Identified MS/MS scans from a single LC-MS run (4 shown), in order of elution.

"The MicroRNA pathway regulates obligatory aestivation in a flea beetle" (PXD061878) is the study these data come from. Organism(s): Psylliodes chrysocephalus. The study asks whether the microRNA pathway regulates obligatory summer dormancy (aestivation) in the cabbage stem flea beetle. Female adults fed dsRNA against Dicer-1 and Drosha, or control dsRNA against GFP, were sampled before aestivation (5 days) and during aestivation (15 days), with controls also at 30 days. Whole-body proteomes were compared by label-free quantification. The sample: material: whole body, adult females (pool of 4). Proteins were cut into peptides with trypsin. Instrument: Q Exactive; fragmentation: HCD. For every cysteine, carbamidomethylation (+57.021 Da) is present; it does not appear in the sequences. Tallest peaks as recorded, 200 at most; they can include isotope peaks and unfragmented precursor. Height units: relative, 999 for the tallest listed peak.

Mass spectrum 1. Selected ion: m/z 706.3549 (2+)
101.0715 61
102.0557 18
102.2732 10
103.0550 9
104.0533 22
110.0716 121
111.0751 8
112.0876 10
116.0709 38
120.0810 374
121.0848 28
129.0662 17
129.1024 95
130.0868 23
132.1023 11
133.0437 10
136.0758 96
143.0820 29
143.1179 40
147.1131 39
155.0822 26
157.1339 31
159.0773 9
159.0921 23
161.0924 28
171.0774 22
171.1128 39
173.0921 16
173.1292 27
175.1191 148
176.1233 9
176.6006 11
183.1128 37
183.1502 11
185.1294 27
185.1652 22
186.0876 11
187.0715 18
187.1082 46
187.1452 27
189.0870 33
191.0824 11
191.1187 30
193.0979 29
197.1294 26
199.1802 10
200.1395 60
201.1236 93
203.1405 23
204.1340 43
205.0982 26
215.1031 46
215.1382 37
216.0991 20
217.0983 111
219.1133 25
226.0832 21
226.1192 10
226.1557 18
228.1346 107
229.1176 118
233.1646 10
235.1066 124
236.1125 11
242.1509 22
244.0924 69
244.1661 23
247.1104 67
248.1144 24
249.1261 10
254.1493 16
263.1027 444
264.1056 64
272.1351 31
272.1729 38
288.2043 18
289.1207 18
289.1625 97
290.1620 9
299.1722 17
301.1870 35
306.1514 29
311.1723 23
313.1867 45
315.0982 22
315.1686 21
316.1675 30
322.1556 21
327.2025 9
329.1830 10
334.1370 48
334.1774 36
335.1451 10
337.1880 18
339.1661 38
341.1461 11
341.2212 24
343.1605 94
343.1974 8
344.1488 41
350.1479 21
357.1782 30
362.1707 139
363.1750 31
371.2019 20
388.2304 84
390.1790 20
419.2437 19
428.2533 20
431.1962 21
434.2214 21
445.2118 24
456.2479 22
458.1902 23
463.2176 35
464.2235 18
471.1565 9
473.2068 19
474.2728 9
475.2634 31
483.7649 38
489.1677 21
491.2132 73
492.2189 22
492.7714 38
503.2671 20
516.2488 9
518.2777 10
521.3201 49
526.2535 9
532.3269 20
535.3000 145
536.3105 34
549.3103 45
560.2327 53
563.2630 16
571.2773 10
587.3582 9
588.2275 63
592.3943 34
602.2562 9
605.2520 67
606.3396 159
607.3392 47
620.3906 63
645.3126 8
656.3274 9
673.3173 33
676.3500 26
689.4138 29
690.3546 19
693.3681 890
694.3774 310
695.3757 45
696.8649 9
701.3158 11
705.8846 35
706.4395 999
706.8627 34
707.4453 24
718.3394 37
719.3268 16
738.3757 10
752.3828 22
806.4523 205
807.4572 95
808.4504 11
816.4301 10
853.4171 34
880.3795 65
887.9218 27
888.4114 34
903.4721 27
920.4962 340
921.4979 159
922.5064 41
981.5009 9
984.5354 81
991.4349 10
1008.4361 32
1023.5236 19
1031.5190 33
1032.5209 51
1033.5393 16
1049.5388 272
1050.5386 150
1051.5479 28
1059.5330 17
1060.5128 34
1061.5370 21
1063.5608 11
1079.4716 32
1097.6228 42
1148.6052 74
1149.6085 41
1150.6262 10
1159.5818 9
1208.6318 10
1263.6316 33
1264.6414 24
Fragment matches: 175.12 y1 +R | 289.16 y2 +N | 388.23 y3 +V | 535.30 y4 +F | 606.34 y5 +A | 693.37 y6 +S | 806.45 y7 +I | 920.50 y8 +N | 1049.54 y9 +E | 1148.61 y10 +V | 1263.63 y11 +D | 263.10 b2 +FD | 362.17 b3 +V | 491.21 b4 +E | 605.25 b5 +N | 718.34 b6 +I | 272.14 y2-NH3 | 371.20 y3-NH3 | 518.28 y4-NH3 | 903.47 y8-NH3 | 1031.52 y9-H2O | 1032.52 y9-NH3 | 473.21 b4-H2O | 588.23 b5-NH3 | 701.32 b6-NH3 | 235.11 a2 | 334.18 a3 | 463.22 a4 | 159.08 internal SA | 173.13 internal IS-CO | 183.11 internal IS-H2O | 187.11 internal DV-CO | 191.12 internal AF-CO | 200.14 internal NI-CO | 201.12 internal IS | 215.10 internal DV | 216.10 internal EN-CO | 219.11 internal AF | 226.08 internal EN-H2O | 228.13 internal NI | 229.12 internal VE | 244.09 internal EN | 315.17 internal NIS | 339.17 internal ENI-H2O | 343.16 internal VEN | 357.18 internal ENI | 456.25 internal VENI | 458.19 internal DVEN | 102.06 Imm-E | 112.09 Imm-R-NH3 | 120.08 Imm-F | 121.08 Imm-F M+1 | 176.12 y1 M+1 | 236.11 a2 M+1 | 264.11 b2 M+1 | 363.18 b3 M+1 | 464.22 a4 M+1 | 492.22 b4 M+1 | 607.34 y5 M+1 | 694.38 y6 M+1 | 695.38 y6 M+2 | 807.46 y7 M+1 | 921.50 y8 M+1 | 922.51 y8 M+2 | 1050.54 y9 M+1 | 1051.55 y9 M+2 | 1149.61 y10 M+1 | 1264.64 y11 M+1
Top hit: FDVENISAFVNR isolated at M+1 [very strong]
Monoisotopic mass: 1409.6939 Da
Protein: Firefly luciferase (PSYICH_LOCUS4076, A0A9P0CQJ3)
Species: Psylliodes chrysocephalus
Measured neutral mass: 1410.695 Da (M+1 peak)

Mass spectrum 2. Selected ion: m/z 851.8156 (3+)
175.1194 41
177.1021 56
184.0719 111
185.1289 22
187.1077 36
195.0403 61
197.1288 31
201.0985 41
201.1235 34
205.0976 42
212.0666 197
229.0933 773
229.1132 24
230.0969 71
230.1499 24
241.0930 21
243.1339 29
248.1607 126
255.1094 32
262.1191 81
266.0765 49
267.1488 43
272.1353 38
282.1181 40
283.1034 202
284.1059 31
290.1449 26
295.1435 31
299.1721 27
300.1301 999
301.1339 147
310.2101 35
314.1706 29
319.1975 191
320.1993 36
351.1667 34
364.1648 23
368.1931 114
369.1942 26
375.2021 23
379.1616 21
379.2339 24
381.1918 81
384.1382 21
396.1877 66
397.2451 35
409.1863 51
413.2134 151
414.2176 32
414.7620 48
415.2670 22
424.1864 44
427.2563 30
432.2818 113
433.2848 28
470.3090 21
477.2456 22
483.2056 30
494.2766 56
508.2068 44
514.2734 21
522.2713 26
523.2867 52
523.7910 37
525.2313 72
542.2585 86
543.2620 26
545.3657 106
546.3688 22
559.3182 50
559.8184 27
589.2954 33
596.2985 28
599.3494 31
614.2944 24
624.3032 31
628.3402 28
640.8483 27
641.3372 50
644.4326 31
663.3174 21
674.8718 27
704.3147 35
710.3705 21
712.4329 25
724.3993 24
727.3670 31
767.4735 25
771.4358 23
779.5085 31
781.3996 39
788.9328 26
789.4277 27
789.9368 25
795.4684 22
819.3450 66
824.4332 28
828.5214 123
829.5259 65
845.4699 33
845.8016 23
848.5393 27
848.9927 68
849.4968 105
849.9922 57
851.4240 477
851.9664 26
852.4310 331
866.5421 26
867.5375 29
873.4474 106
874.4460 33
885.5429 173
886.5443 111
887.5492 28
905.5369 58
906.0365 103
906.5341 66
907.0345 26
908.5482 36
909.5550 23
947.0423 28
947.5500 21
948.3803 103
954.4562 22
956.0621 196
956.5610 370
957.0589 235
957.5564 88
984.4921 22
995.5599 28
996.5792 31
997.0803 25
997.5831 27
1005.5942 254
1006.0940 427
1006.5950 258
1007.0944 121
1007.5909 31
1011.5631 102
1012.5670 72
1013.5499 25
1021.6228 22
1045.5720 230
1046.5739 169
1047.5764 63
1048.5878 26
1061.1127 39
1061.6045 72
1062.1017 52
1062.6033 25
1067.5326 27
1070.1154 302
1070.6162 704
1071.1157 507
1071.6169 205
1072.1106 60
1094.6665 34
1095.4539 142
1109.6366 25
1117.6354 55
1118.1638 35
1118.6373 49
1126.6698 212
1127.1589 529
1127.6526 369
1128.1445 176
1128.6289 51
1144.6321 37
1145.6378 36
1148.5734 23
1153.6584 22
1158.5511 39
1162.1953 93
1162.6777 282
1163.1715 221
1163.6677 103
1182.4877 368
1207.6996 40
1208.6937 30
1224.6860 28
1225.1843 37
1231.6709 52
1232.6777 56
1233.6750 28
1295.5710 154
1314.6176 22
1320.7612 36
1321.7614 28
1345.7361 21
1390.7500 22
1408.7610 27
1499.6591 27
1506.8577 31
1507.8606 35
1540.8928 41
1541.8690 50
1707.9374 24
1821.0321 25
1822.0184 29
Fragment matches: 248.16 y2 +TK | 319.20 y3 +A | 432.28 y4 +I | 545.37 y5 +L | 644.43 y6 +V | 828.52 y8 +PS | 414.76 y8^2 | 885.54 y9 +G | 1045.57 y10 +C | 523.29 y10^2 | 1144.63 y11 +V | 1231.67 y12 +S | 1540.89 y15 +PVL | 848.99 y16^2 +R | 905.54 y17^2 +L | 956.06 y18^2 +T | 1005.59 y19^2 +V | 1070.12 y20^2 +E | 1126.67 y21^2 +L | 229.09 b2 +NN | 300.13 b3 +A | 413.21 b4 +L | 542.26 b5 +E | 1011.56 b9 | 1320.76 b12 +PVL | 1506.86 b14 +SV | 230.15 y2-H2O | 867.54 y9-H2O | 947.04 y18-H2O^2 | 996.58 y19-H2O^2 | 1061.11 y20-H2O^2 | 1061.60 y20-NH3^2 | 1153.66 y22-NH3^2 | 212.07 b2-NH3 | 282.12 b3-H2O | 283.10 b3-NH3 | 396.19 b4-NH3 | 525.23 b5-NH3 | 624.30 b6-NH3 | 201.10 a2 | 272.14 a3 | 845.47 precursor-NH3^3 | 185.13 internal AL | 187.11 internal SV | 197.13 internal PV | 201.12 internal VT | 243.13 internal LE | 299.17 internal NAL | 310.21 internal PVL | 314.17 internal ALE | 397.25 internal PVLS | 470.31 internal VTLR | 230.10 b2 M+1 | 284.11 b3-NH3 M+1 | 301.13 b3 M+1 | 320.20 y3 M+1 | 414.22 b4 M+1 | 415.27 y8^2 M+1 | 433.28 y4 M+1 | 523.79 y10^2 M+1 | 543.26 b5 M+1 | 546.37 y5 M+1 | 829.53 y8 M+1 | 845.80 precursor-NH3^3 M+1 | 849.50 y16^2 M+1 | 849.99 y16^2 M+2 | 886.54 y9 M+1 | 887.55 y9 M+2 | 906.04 y17^2 M+1 | 906.53 y17^2 M+2 | 907.03 y17^2 M+3 | 947.55 y18-H2O^2 M+1 | 956.56 y18^2 M+1 | 957.06 y18^2 M+2 | 957.56 y18^2 M+3 | 997.08 y19-H2O^2 M+1 | 997.58 y19-H2O^2 M+2 | 1006.09 y19^2 M+1 | 1006.60 y19^2 M+2 | 1007.09 y19^2 M+3 | 1012.57 b9 M+1 | 1046.57 y10 M+1 | 1047.58 y10 M+2 | 1048.59 y10 M+3 | 1062.10 y20-NH3^2 M+1 | 1062.60 y20-NH3^2 M+2 | 1070.62 y20^2 M+1 | 1071.12 y20^2 M+2 | 1071.62 y20^2 M+3 | 1145.64 y11 M+1 | 1232.68 y12 M+1 | 1233.68 y12 M+2 | 1321.76 b12 M+1 | 1507.86 b14 M+1
Top hit: NNALEVTLRPVLSVCGPSVLIATK isolated at M+2 [very strong]
Monoisotopic mass: 2550.4203 Da
Protein: Cubilin (PSYICH_LOCUS4490, A0A9P0G9V9)
Species: Psylliodes chrysocephalus
Measured neutral mass: 2552.425 Da (M+2 peak)

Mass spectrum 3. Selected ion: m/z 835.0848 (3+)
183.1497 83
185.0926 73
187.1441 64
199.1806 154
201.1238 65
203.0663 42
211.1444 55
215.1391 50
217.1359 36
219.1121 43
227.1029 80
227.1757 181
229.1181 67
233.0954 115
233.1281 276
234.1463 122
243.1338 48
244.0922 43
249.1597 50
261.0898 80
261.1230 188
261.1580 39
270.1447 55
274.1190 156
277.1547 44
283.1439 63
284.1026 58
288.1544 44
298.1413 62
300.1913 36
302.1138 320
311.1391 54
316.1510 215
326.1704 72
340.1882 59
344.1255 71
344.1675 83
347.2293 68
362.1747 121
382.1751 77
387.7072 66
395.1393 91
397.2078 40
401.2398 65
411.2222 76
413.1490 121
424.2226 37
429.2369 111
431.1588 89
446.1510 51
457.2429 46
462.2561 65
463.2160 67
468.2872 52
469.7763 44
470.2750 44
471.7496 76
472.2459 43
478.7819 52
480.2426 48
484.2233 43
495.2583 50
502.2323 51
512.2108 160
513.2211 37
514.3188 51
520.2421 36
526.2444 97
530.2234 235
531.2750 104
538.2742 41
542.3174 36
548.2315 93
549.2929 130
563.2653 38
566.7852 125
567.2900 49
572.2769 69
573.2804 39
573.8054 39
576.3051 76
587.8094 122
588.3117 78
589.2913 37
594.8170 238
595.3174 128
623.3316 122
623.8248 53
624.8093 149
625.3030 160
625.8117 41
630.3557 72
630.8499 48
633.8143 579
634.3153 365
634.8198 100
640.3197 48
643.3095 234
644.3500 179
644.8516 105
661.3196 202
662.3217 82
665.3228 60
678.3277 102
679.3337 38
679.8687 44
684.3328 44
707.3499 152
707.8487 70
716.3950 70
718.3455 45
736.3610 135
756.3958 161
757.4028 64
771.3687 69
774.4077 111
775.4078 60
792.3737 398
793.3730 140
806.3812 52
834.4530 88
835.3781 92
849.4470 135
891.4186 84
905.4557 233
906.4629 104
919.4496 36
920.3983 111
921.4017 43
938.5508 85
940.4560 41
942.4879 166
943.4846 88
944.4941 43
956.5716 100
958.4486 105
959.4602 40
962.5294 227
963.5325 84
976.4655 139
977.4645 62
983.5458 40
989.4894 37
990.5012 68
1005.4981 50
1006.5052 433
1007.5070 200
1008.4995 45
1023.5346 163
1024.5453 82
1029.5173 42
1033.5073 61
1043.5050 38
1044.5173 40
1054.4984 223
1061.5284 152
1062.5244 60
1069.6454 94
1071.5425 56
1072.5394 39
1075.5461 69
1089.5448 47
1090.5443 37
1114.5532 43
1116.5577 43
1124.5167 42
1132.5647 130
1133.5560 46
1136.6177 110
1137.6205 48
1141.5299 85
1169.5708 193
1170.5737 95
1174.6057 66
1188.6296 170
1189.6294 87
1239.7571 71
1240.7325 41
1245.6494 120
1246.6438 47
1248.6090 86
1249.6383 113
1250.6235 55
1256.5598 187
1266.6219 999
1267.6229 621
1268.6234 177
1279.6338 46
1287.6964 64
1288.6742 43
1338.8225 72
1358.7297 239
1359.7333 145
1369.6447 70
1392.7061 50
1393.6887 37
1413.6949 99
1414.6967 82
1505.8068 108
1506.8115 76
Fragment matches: 234.15 y2 +SK | 347.23 y3 +I | 462.26 y4 +D | 549.29 y5 +S | 678.33 y6 +E | 792.37 y7 +N | 905.46 y8 +I | 1006.51 y9 +T | 1169.57 y10 +Y | 1266.62 y11 +P | 633.81 y11^2 | 1413.69 y12 +F | 707.35 y12^2 | 261.09 b2 +EM | 661.32 b6 | 774.41 b7 +I | 976.47 b9 +SD | 1089.54 b10 +L | 531.28 y5-H2O | 989.49 y9-NH3 | 1248.61 y11-H2O | 624.81 y11-H2O^2 | 625.30 y11-NH3^2 | 344.13 b3-H2O | 431.16 b4-H2O | 530.22 b5-H2O | 643.31 b6-H2O | 756.40 b7-H2O | 958.45 b9-H2O | 1071.54 b10-H2O | 233.10 a2 | 187.14 internal TI-CO | 199.18 internal LI-CO | 201.12 internal IS | 203.07 internal SD | 215.14 internal TI | 227.18 internal LI | 229.12 internal DL | 233.13 internal PY-CO | 244.09 internal NE | 261.12 internal PY | 261.16 internal LF | 270.14 internal TSV-H2O | 288.15 internal TSV | 298.14 internal ISD-H2O | 300.19 internal SVL | 316.15 internal ISD | 401.24 internal TSVL | 429.24 internal LISD | 446.15 internal NESD | 463.22 internal SDLF | 718.35 internal PYTINE | 634.32 y11^2 M+1 | 634.82 y11^2 M+2 | 662.32 b6 M+1 | 679.33 y6 M+1 | 707.85 y12^2 M+1 | 757.40 b7-H2O M+1 | 775.41 b7 M+1 | 793.37 y7 M+1 | 906.46 y8 M+1 | 959.46 b9-H2O M+1 | 977.46 b9 M+1 | 990.50 y9-NH3 M+1 | 1007.51 y9 M+1 | 1072.54 b10-H2O M+1 | 1090.54 b10 M+1 | 1170.57 y10 M+1 | 1267.62 y11 M+1 | 1268.62 y11 M+2 | 1414.70 y12 M+1
Top hit: EMTSVLISDLFPYTINESDISK isolated at M+1 [very strong]
Monoisotopic mass: 2501.2247 Da
Protein: Programmed cell death protein 4 (PSYICH_LOCUS12890, A0A9P0D8A5)
Species: Psylliodes chrysocephalus
Measured neutral mass: 2502.233 Da (M+1 peak)

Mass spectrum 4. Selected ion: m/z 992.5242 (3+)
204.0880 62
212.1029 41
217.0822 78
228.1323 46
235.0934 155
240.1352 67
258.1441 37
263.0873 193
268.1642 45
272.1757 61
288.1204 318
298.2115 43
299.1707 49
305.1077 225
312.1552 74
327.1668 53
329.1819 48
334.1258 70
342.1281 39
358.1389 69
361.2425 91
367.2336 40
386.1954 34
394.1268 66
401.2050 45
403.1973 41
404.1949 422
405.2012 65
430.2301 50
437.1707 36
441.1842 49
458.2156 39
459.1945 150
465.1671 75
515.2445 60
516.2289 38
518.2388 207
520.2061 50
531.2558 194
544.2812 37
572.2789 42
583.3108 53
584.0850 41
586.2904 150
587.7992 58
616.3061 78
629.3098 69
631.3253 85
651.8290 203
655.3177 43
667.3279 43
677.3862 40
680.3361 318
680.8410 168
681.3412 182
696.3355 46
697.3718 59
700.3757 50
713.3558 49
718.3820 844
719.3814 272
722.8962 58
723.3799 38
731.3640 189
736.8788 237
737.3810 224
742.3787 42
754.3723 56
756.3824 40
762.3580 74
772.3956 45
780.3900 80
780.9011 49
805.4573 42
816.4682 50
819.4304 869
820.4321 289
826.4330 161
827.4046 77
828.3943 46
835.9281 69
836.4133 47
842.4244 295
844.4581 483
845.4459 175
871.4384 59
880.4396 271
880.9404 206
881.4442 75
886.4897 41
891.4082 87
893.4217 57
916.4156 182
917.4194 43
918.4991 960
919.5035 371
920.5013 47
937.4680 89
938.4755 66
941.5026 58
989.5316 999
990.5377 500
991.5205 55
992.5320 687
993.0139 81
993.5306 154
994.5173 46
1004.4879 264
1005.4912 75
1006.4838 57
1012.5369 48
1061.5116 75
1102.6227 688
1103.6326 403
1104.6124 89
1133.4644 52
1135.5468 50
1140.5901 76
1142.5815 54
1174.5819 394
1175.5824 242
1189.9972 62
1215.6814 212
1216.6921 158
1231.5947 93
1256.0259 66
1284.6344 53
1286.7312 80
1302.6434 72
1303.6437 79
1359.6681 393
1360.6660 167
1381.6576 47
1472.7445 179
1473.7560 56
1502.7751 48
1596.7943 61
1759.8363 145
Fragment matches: 361.24 y3 +TIK | 718.38 y6 +PME | 819.43 y7 +T | 918.50 y8 +V | 989.53 y9 +A | 1102.62 y10 +L | 1215.68 y11 +I | 1286.73 y12 +A | 403.20 b4 | 531.26 b5 +Q | 731.36 b7 +SL | 844.46 b8 +I | 1004.49 b9 +C | 1061.51 b10 +G | 1174.58 b11 +L | 1231.59 b12 +G | 1302.64 b13 +A | 1359.67 b14 +G | 1472.74 b15 +I | 1759.84 b18 +SEA | 700.38 y6-H2O | 401.21 y7-H2O^2 | 713.36 b7-H2O | 826.43 b8-H2O | 1284.63 b13-H2O | 217.08 internal SE | 228.13 internal GLG | 240.14 internal GIS-H2O | 258.14 internal GIS | 288.12 internal SEA | 298.21 internal AIL | 299.17 internal GLGA | 327.17 internal PTQ | 329.18 internal QSL | 358.14 internal PME | 430.23 internal TQSL | 719.38 y6 M+1 | 820.43 y7 M+1 | 919.50 y8 M+1 | 920.50 y8 M+2 | 990.54 y9 M+1 | 1005.49 b9 M+1 | 1103.63 y10 M+1 | 1175.58 b11 M+1 | 1216.69 y11 M+1 | 1303.64 b13 M+1 | 1360.67 b14 M+1 | 1473.76 b15 M+1
Top hit: FGPTQSLICGLGAGISEAILAVTPMETIK isolated at M+1 [very strong]
Monoisotopic mass: 2973.5555 Da
Protein: Citrate transport protein (PSYICH_LOCUS13369, A0A9P0D6R7)
Species: Psylliodes chrysocephalus
Measured neutral mass: 2974.551 Da (M+1 peak)